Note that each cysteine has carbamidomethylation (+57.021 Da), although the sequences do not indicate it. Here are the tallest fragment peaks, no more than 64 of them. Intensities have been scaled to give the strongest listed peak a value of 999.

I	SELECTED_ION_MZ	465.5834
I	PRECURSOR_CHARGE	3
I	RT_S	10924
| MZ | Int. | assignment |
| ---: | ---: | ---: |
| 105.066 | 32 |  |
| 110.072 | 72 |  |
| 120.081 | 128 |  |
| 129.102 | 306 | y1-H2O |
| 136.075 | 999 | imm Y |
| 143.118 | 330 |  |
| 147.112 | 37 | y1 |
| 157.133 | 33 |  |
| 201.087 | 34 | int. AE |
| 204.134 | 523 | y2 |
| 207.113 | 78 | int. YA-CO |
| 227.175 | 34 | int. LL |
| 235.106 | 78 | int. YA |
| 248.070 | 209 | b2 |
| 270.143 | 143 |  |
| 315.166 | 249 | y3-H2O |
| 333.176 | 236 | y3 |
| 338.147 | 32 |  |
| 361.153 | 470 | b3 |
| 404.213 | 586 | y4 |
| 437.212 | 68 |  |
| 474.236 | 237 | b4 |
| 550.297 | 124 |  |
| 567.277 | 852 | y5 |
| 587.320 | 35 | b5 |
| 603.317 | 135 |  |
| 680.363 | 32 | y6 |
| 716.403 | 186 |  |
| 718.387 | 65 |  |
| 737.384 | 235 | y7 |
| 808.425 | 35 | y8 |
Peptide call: SCLLLAGLYAEGK, 99%
Formula: C62H103N15O19S
Precursor error: +0.6 ppm
Matched intensity: 80%
Cleavages seen: 11 of 12
Protein match: 3-phosphoshikimate 1-carboxyvinyltransferase (aroA, Q88M05)
Residues: 483-495
Species: Pseudomonas putida
Precursor neutral mass: 1393.728 Da
Stretches of unproven order: S1-C2

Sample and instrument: Sample organism: Pseudomonas putida KT2440. Experimental condition: strain: PaW85 (KT2440 isogenic); material: whole cells; genotype: wild type; medium: M9 glucose + casamino acids; time: mid-log phase. Digestion protease: trypsin. What were the spectra measured on? LTQ Orbitrap XL.